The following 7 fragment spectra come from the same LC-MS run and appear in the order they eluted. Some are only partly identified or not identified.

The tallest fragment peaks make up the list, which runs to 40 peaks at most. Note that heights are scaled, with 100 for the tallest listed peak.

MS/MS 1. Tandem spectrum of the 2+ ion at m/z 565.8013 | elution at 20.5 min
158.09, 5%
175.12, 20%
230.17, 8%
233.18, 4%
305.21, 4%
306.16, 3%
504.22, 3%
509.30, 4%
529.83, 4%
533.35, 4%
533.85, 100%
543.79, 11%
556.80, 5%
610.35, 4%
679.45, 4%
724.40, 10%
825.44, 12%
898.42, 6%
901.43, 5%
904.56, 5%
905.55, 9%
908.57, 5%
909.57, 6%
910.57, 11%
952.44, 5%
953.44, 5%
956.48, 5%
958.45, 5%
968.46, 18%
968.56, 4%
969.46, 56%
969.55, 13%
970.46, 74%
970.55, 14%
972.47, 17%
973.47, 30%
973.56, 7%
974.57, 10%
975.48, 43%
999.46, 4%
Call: (+304.21)-GFTNTMR 0.70 or anything else 0.30
Peaks accounted for:
158.09, 5% [y1-NH3]
175.12, 20% [y1]
230.17, 8% [n/a]
233.18, 4% [n/a]
305.21, 4% [tag ion]
306.16, 3% [y2]
504.22, 3% [y4-NH3]
509.30, 4% [b2]
529.83, 4% [n/a]
533.35, 4% [n/a]
533.85, 100% [n/a]
543.79, 11% [n/a]
556.80, 5% [precursor-H2O^2+]
610.35, 4% [b3]
679.45, 4% [n/a]
724.40, 10% [b4]
825.44, 12% [b5]
898.42, 6% [n/a]
901.43, 5% [n/a]
904.56, 5% [n/a]
905.55, 9% [n/a]
908.57, 5% [n/a]
909.57, 6% [n/a]
910.57, 11% [n/a]
952.44, 5% [n/a]
953.44, 5% [n/a]
956.48, 5% [b6]
958.45, 5% [n/a]
968.46, 18% [n/a]
968.56, 4% [n/a]
969.46, 56% [n/a]
969.55, 13% [n/a]
970.46, 74% [n/a]
970.55, 14% [n/a]
972.47, 17% [n/a]
973.47, 30% [n/a]
973.56, 7% [n/a]
974.57, 10% [n/a]
975.48, 43% [n/a]
999.46, 4% [n/a]

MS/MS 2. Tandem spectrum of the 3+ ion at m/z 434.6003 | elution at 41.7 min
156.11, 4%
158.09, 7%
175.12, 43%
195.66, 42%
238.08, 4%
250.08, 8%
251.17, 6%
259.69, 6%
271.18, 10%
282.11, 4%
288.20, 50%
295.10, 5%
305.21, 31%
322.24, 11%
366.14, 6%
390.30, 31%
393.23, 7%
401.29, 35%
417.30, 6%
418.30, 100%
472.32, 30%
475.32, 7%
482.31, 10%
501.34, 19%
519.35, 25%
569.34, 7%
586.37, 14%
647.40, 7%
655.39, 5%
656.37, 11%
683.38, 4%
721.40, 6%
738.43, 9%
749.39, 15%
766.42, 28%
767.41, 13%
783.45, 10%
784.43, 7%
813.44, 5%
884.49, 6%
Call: (+304.21)-ITQS(-18.01)NAILR 0.85 or anything else 0.15
Elemental formula: C51[13C]7H101N15[15N]2O16; Monoisotopic mass: 1300.7788 Da; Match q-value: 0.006; Order not shown by the fragments: none
Peaks accounted for:
156.11, 4% [n/a]
158.09, 7% [y1-NH3]
175.12, 43% [y1]
195.66, 42% [n/a]
238.08, 4% [n/a]
250.08, 8% [n/a]
251.17, 6% [n/a]
259.69, 6% [n/a]
271.18, 10% [y2-NH3]
282.11, 4% [n/a]
288.20, 50% [y2]
295.10, 5% [n/a]
305.21, 31% [tag ion]
322.24, 11% [n/a]
366.14, 6% [n/a]
390.30, 31% [a1]
393.23, 7% [n/a]
401.29, 35% [y3]
417.30, 6% [n/a]
418.30, 100% [b1]
472.32, 30% [y4]
475.32, 7% [n/a]
482.31, 10% [n/a]
501.34, 19% [b2-H2O]
519.35, 25% [b2]
569.34, 7% [y5-NH3]
586.37, 14% [y5]
647.40, 7% [b3]
655.39, 5% [y6]
656.37, 11% [n/a]
683.38, 4% [n/a]
721.40, 6% [n/a]
738.43, 9% [n/a]
749.39, 15% [n/a]
766.42, 28% [y7-NH3]
767.41, 13% [n/a]
783.45, 10% [y7]
784.43, 7% [n/a]
813.44, 5% [b5-NH3]
884.49, 6% [y8]

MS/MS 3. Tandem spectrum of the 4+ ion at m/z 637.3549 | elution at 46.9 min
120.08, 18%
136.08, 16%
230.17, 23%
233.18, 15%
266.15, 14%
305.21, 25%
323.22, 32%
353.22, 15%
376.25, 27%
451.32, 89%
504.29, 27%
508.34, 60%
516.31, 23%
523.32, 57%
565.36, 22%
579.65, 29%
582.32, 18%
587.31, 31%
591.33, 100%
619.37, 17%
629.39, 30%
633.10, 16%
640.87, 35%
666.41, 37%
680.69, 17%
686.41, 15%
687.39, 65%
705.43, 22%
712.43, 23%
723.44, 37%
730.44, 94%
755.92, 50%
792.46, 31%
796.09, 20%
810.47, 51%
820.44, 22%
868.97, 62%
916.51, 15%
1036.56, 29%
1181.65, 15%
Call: (+304.21)-AFLSSPEHVNRPINGN(+0.98)GK(+304.21) 0.65 or (+304.21)-AFLSSPEHVNRPIN(+0.98)GNGK(+304.21) 0.20 or (+304.21)-AFLSSPEHVN(+0.98)RPINGNGK(+304.21) 0.10
The site of the modification is ambiguous.
Peaks accounted for (top candidate):
120.08, 18% [immonium F]
136.08, 16% [n/a]
230.17, 23% [n/a]
233.18, 15% [n/a]
266.15, 14% [n/a]
305.21, 25% [tag ion]
323.22, 32% [n/a]
353.22, 15% [n/a]
376.25, 27% [b1]
451.32, 89% [y1]
504.29, 27% [y11^3+]
508.34, 60% [y2]
516.31, 23% [n/a]
523.32, 57% [b2]
565.36, 22% [n/a]
579.65, 29% [y13^3+]
582.32, 18% [n/a]
587.31, 31% [b8^2+]
591.33, 100% [n/a]
619.37, 17% [n/a]
629.39, 30% [n/a]
633.10, 16% [precursor-NH3^4+]
640.87, 35% [n/a]
666.41, 37% [n/a]
680.69, 17% [n/a]
686.41, 15% [n/a]
687.39, 65% [y10^2+]
705.43, 22% [b4-H2O]
712.43, 23% [n/a]
723.44, 37% [b4]
730.44, 94% [n/a]
755.92, 50% [y11^2+]
792.46, 31% [b5-H2O]
796.09, 20% [n/a]
810.47, 51% [b5]
820.44, 22% [b12^2+]
868.97, 62% [y13^2+]
916.51, 15% [n/a]
1036.56, 29% [b7]
1181.65, 15% [n/a]

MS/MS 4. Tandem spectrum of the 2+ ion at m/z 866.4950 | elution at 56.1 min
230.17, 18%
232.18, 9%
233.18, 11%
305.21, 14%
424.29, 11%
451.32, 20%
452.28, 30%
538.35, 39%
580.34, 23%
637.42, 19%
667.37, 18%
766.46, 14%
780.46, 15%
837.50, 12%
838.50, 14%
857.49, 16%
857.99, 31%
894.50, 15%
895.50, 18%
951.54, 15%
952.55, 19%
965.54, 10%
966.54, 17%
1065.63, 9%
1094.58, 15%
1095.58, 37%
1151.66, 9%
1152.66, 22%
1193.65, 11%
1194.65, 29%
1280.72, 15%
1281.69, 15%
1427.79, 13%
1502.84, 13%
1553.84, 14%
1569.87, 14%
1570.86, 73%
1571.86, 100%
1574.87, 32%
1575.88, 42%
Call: (+304.21)-FQSLNAEVSK(+304.21) isolated at M+1 0.90
Elemental formula: C65[13C]14H129N15[15N]4O23; Monoisotopic mass: 1729.9860 Da; Order not shown by the fragments: none
Peaks accounted for:
230.17, 18% [n/a]
232.18, 9% [n/a]
233.18, 11% [n/a]
305.21, 14% [tag ion]
424.29, 11% [a1]
451.32, 20% [y1]
452.28, 30% [b1]
538.35, 39% [y2]
580.34, 23% [b2]
637.42, 19% [y3]
667.37, 18% [b3]
766.46, 14% [y4]
780.46, 15% [b4]
837.50, 12% [y5]
838.50, 14% [y5 isotope]
857.49, 16% [precursor-NH3^2+]
857.99, 31% [precursor-NH3^2+ isotope]
894.50, 15% [b5]
895.50, 18% [b5 isotope]
951.54, 15% [y6]
952.55, 19% [y6 isotope]
965.54, 10% [b6]
966.54, 17% [b6 isotope]
1065.63, 9% [n/a]
1094.58, 15% [b7]
1095.58, 37% [b7 isotope]
1151.66, 9% [y8]
1152.66, 22% [y8 isotope]
1193.65, 11% [b8]
1194.65, 29% [b8 isotope]
1280.72, 15% [n/a]
1281.69, 15% [n/a]
1427.79, 13% [n/a]
1502.84, 13% [n/a]
1553.84, 14% [n/a]
1569.87, 14% [n/a]
1570.86, 73% [n/a]
1571.86, 100% [n/a]
1574.87, 32% [n/a]
1575.88, 42% [n/a]

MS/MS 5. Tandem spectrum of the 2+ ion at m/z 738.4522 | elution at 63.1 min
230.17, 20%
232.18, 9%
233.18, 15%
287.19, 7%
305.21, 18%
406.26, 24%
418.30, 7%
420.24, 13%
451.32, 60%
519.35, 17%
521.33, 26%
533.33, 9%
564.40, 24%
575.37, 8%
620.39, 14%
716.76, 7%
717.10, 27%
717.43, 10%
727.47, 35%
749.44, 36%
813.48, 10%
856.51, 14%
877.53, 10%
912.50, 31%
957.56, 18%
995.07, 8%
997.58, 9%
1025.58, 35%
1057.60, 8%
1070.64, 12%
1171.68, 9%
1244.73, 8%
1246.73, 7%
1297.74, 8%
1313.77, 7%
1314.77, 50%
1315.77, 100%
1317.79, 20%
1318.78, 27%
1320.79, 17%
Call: (+304.21)-TLTEYLK(+304.21) 0.99
Elemental formula: C56[13C]14H116N10[15N]4O19; Monoisotopic mass: 1474.8892 Da; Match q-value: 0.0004; Order not shown by the fragments: none
Peaks accounted for:
230.17, 20% [n/a]
232.18, 9% [n/a]
233.18, 15% [n/a]
287.19, 7% [n/a]
305.21, 18% [tag ion]
406.26, 24% [b1]
418.30, 7% [n/a]
420.24, 13% [y4-NH3^2+]
451.32, 60% [y1]
519.35, 17% [b2]
521.33, 26% [n/a]
533.33, 9% [n/a]
564.40, 24% [y2]
575.37, 8% [n/a]
620.39, 14% [b3]
716.76, 7% [n/a]
717.10, 27% [n/a]
717.43, 10% [n/a]
727.47, 35% [y3]
749.44, 36% [b4]
813.48, 10% [n/a]
856.51, 14% [y4]
877.53, 10% [n/a]
912.50, 31% [b5]
957.56, 18% [y5]
995.07, 8% [n/a]
997.58, 9% [n/a]
1025.58, 35% [b6]
1057.60, 8% [n/a]
1070.64, 12% [y6]
1171.68, 9% [n/a]
1244.73, 8% [n/a]
1246.73, 7% [n/a]
1297.74, 8% [n/a]
1313.77, 7% [n/a]
1314.77, 50% [n/a]
1315.77, 100% [n/a]
1317.79, 20% [n/a]
1318.78, 27% [n/a]
1320.79, 17% [n/a]

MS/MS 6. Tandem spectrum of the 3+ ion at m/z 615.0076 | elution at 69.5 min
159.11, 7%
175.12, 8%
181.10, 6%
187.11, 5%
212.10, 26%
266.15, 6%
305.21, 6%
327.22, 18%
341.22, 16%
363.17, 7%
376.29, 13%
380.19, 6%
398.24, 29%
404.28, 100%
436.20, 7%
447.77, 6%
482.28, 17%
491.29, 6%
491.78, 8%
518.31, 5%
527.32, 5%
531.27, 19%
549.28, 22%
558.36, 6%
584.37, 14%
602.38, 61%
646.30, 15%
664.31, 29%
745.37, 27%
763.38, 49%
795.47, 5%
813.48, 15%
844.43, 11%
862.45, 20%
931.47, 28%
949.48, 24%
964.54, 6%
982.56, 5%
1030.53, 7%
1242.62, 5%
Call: (+304.21)-VPT(-18.01)PNVSVVDLTC(+57.02)R 0.65 or (+304.21)-VPTPNVS(-18.01)VVDLTC(+57.02)R 0.15 or anything else 0.20
The site of the modification is ambiguous.
Peaks accounted for (top candidate):
159.11, 7% [int. VS-CO]
175.12, 8% [y1]
181.10, 6% [int. PT(-18.01)]
187.11, 5% [int. VS]
212.10, 26% [int. PN]
266.15, 6% [n/a]
305.21, 6% [tag ion]
327.22, 18% [n/a]
341.22, 16% [n/a]
363.17, 7% [n/a]
376.29, 13% [a1]
380.19, 6% [n/a]
398.24, 29% [n/a]
404.28, 100% [b1]
436.20, 7% [y3]
447.77, 6% [n/a]
482.28, 17% [n/a]
491.29, 6% [n/a]
491.78, 8% [n/a]
518.31, 5% [n/a]
527.32, 5% [n/a]
531.27, 19% [y4-H2O]
549.28, 22% [y4]
558.36, 6% [n/a]
584.37, 14% [b3]
602.38, 61% [n/a]
646.30, 15% [y5-H2O]
664.31, 29% [y5]
745.37, 27% [y6-H2O]
763.38, 49% [y6]
795.47, 5% [b5]
813.48, 15% [n/a]
844.43, 11% [y7-H2O]
862.45, 20% [y7]
931.47, 28% [y8-H2O]
949.48, 24% [y8]
964.54, 6% [b7-NH3]
982.56, 5% [n/a]
1030.53, 7% [y9-H2O]
1242.62, 5% [y11-NH3]

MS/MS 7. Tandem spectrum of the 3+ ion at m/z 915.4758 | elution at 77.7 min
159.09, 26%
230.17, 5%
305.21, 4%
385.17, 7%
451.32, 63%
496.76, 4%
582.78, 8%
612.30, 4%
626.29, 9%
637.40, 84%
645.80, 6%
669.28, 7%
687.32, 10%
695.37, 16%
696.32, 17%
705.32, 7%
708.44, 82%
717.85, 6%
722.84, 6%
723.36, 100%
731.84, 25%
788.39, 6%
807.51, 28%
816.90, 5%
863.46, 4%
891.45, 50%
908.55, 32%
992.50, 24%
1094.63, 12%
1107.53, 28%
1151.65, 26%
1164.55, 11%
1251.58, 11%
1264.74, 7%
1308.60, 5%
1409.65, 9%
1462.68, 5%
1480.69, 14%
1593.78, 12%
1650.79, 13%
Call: (+304.21)-YDS(-18.01)APATDGSGTALGWTVAWK(+304.21) 0.55 or (+304.21)-YD(-18.01)SAPATDGSGTALGWTVAWK(+304.21) 0.35
The site of the modification is ambiguous.
Peaks accounted for (top candidate):
159.09, 26% [immonium W]
230.17, 5% [n/a]
305.21, 4% [tag ion]
385.17, 7% [int. PATD]
451.32, 63% [y1]
496.76, 4% [n/a]
582.78, 8% [n/a]
612.30, 4% [n/a]
626.29, 9% [n/a]
637.40, 84% [y2]
645.80, 6% [n/a]
669.28, 7% [n/a]
687.32, 10% [n/a]
695.37, 16% [a4]
696.32, 17% [n/a]
705.32, 7% [n/a]
708.44, 82% [y3]
717.85, 6% [n/a]
722.84, 6% [n/a]
723.36, 100% [b4]
731.84, 25% [n/a]
788.39, 6% [n/a]
807.51, 28% [y4]
816.90, 5% [n/a]
863.46, 4% [a6]
891.45, 50% [b6]
908.55, 32% [y5]
992.50, 24% [b7]
1094.63, 12% [y6]
1107.53, 28% [b8]
1151.65, 26% [y7]
1164.55, 11% [b9]
1251.58, 11% [b10]
1264.74, 7% [y8]
1308.60, 5% [b11]
1409.65, 9% [b12]
1462.68, 5% [b13-H2O]
1480.69, 14% [b13]
1593.78, 12% [b14]
1650.79, 13% [b15]

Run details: Source organism: Mus musculus. Proteins were proteolysed with trypsin. The fragments were produced by HCD.